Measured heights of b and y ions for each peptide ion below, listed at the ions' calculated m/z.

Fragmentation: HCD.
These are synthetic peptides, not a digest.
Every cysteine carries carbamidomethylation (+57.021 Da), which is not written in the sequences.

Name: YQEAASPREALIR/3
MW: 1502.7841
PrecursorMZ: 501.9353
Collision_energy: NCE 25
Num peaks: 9
175.119 10 y1
292.129 150 b2
421.172 20 b3
427.764 20 y7++
471.280 40 y8++
506.799 70 y9++
542.317 190 y10++
606.838 999 y11++
670.868 170 y12++

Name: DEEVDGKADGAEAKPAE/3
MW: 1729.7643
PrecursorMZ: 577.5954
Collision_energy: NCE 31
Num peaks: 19
148.060 170 y1
219.098 50 y2
245.077 999 b2
316.150 849 y3
374.119 539 b3
422.688 20 b8++
444.245 110 y4
473.188 40 b4
515.282 210 y5
543.775 60 y11++
572.286 420 y12++
629.799 769 y13++
644.325 170 y6
679.333 539 y14++
743.855 410 y15++
772.384 180 y8
844.368 30 b8
887.411 190 y9
958.448 200 y10

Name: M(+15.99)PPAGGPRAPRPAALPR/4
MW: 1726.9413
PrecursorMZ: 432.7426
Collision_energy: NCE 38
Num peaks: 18
175.119 220 y1
245.095 10 b2
272.172 140 y2
312.695 50 y6++
385.256 60 y3
390.746 20 y7++
420.255 20 y12+++
439.272 210 y8++
456.293 170 y4
462.941 290 y14+++
474.791 170 y9++
495.292 999 y15+++
527.330 140 y5
527.643 160 y16+++
624.383 400 y6
658.389 30 y13++
693.907 50 y14++
742.434 80 y15++

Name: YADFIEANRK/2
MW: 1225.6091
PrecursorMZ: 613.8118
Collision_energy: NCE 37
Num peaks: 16
147.113 31 y1
235.108 676 b2
303.214 31 y2
350.135 876 b3
365.714 77 y6++
417.257 92 y3
439.248 77 y7++
488.294 430 y4
496.762 61 y8++
497.203 46 b4
532.280 31 y9++
617.337 999 y5
730.421 676 y6
877.489 461 y7
992.516 553 y8
1063.553 184 y9

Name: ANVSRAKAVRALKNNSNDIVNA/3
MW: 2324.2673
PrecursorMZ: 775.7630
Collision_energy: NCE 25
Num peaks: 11
186.087 62 b2
204.098 562 y2
303.166 250 y3
619.378 125 b12++
683.425 62 b13++
764.416 312 y14++
797.468 62 b15++
898.006 125 b17++
955.519 500 b18++
1012.061 624 b19++
1061.596 999 b20++

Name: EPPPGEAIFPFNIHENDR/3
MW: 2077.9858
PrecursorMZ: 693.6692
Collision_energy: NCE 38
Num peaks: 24
175.119 529 y1
227.103 200 b2
290.146 20 y2
324.155 60 b3
335.649 290 y5++
392.191 20 y6++
404.189 250 y3
449.212 80 y7++
478.230 20 b5
522.747 80 y8++
533.231 400 y4
571.273 370 y9++
644.807 160 y10++
670.290 749 y5
783.374 200 y6
791.393 30 b8
897.417 320 y7
926.952 100 y16++
938.462 20 b9
1044.486 200 y8
1141.538 999 y9
1288.607 390 y10
1401.691 80 y11
1472.728 20 y12